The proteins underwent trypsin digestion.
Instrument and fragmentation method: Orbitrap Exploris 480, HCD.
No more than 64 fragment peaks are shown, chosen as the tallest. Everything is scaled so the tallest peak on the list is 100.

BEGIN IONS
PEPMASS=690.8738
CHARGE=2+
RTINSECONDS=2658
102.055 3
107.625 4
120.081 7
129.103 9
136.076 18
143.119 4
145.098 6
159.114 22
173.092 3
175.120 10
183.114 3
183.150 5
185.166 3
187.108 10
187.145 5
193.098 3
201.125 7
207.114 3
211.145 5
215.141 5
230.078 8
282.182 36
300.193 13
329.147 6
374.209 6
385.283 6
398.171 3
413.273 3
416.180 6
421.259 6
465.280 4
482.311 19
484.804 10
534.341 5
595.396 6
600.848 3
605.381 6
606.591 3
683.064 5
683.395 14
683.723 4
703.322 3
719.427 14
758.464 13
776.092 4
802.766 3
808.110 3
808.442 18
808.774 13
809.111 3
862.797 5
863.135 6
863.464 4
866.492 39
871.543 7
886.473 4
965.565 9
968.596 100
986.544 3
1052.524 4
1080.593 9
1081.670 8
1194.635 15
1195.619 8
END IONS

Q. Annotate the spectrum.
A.
866.492	y7+
159.114	a2+
1194.635	y10+
719.427	y6+
187.108	b2+
175.120	y1+
965.565	y8+
1080.593	y9+
120.081	imm. F
421.259	y3+
416.180	b4+
329.147	internal VND
605.381	y5+
534.341	y4+
398.171	b4-H2O+

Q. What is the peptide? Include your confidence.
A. SVNDVFNAIFVR
Confidence: near certain, 99%

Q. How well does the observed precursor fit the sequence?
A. With a calculated m/z of 690.8672, the error comes to +9.6 ppm.

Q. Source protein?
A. Homoserine dehydrogenase (SAMN02745219_03400, A0A1M6MCQ2, Desulfofundulus thermosubterraneus), residues 277 to 288.

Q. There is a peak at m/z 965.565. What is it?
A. m/z 965.565: y8+, the last 8 residues (VFNAIFVR), charge 1+.

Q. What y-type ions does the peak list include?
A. y1, y3, y4, y5, y6, y7, y8, y9 and y10.